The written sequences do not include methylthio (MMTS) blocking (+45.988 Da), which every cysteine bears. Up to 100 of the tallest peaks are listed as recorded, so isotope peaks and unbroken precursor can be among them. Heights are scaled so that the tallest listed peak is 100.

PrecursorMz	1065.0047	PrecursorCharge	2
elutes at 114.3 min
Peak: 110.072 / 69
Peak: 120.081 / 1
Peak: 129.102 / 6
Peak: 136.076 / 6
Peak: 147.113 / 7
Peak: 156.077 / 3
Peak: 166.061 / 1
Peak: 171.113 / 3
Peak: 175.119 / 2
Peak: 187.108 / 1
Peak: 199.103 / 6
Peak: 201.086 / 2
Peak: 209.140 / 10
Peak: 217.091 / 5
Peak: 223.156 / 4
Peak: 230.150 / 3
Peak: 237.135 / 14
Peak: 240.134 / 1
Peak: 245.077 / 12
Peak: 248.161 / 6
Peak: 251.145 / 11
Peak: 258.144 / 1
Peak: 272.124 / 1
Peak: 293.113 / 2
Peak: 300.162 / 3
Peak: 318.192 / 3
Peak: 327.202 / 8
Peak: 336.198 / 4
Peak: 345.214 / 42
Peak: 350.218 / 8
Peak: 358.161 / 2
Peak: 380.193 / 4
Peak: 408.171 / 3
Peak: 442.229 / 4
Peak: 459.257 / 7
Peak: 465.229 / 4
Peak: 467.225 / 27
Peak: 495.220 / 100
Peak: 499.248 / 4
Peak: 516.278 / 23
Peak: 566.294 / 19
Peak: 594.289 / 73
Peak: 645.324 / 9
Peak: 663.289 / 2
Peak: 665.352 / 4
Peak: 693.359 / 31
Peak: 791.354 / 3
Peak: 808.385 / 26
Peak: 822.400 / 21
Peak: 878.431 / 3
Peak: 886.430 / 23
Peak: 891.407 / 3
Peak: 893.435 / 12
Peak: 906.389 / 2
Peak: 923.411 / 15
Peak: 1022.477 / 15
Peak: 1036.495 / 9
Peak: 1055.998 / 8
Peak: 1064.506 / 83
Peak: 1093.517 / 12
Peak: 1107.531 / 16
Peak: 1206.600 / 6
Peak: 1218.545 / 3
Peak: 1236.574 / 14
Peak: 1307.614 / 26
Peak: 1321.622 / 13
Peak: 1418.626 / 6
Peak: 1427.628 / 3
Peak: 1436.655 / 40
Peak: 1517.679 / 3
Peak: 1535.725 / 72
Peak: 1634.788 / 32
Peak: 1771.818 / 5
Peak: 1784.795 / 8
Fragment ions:
y1 +K 147.11
y2 +T 248.16
y3 +P 345.21
y4 +N 459.26
y5 +G 516.28
y6 +E 645.32
y7 +Y 808.39
y8 +D 923.41
y9 +L 1036.50
y10 +A 1107.53
y11 +E 1236.57
y12 +A 1307.61
y13 +E 1436.66
y14 +V 1535.73
y15 +V 1634.79
y16++ +H 886.43
b2 +DE 245.08
b3 +L 358.16
b4 +H 495.22
b5 +V 594.29
b6 +V 693.36
b7 +E 822.40
b8 +A 893.44
b9 +E 1022.48
b10 +A 1093.52
b11 +L 1206.60
b12 +D 1321.62
b16 1784.80
y1-H2O 129.10
y2-H2O 230.15
y3-H2O 327.20
y4-NH3 442.23
y5-NH3 499.25
y7-NH3 791.35
y8-NH3 906.39
a4 467.23
a5 566.29
prec-H2O++ 1056.00
int EA 201.09
int HV-CO 209.14
int HV 237.14
int AEA 272.12
int YE 293.11
int LHV 350.22
int ELH 380.19
H immonium 110.07
Y immonium 136.08
Suggested sequence: DELHVVEAEALDYEGNPTK (0.99)
Error: -0.6 ppm; Cleavages seen: 17 of 18; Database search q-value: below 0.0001

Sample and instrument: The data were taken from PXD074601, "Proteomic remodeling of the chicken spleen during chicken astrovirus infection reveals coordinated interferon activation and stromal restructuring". The biological material was derived from Gallus gallus. The protein sample was treated with trypsin for digestion. Instrument | Q Exactive.